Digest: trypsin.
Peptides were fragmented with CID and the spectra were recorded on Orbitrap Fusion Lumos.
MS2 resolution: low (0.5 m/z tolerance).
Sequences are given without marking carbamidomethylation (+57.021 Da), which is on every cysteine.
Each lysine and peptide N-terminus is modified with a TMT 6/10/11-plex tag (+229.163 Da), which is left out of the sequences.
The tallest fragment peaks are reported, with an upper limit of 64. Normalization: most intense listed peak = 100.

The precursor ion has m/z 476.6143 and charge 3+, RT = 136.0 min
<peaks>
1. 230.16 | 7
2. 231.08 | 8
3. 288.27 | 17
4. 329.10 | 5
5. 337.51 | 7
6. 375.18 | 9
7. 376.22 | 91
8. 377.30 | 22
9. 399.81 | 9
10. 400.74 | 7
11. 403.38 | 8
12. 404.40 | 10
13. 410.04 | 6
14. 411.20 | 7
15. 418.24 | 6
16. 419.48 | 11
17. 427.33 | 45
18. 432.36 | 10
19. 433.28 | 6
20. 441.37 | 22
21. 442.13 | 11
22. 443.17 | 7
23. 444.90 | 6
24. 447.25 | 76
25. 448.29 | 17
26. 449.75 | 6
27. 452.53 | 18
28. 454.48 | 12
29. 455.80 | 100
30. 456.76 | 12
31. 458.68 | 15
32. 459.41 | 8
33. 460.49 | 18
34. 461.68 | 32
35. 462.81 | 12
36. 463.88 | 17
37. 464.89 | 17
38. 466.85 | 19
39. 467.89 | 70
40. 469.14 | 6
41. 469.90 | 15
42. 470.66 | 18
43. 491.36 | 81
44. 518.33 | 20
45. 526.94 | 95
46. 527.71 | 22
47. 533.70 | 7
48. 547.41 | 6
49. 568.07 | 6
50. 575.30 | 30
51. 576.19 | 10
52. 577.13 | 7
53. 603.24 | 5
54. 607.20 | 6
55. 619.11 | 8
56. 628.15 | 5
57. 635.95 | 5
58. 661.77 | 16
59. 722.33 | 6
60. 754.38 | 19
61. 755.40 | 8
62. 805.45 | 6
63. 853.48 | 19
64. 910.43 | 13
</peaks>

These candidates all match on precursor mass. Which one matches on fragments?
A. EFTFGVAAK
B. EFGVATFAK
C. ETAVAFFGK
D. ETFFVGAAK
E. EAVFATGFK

Answer: D

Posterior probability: 99%
Marked peaks: 455.80 b6^2+ | 526.94 b8^2+ | 376.22 y1 | 491.36 b7^2+ | 447.25 y2 | 427.33 b5^2+ | 575.30 y4 | 377.30 y1 isotope | 518.33 y3 | 754.38 b4 | 853.48 b5 | 470.66 parent-18^3+ | 288.27 y4^2+ | 448.29 y2 isotope | 910.43 b6 | 576.19 y4 isotope | 755.40 b4 isotope | 411.20 y6^2+ | 607.20 b3 | 418.24 b5-18^2+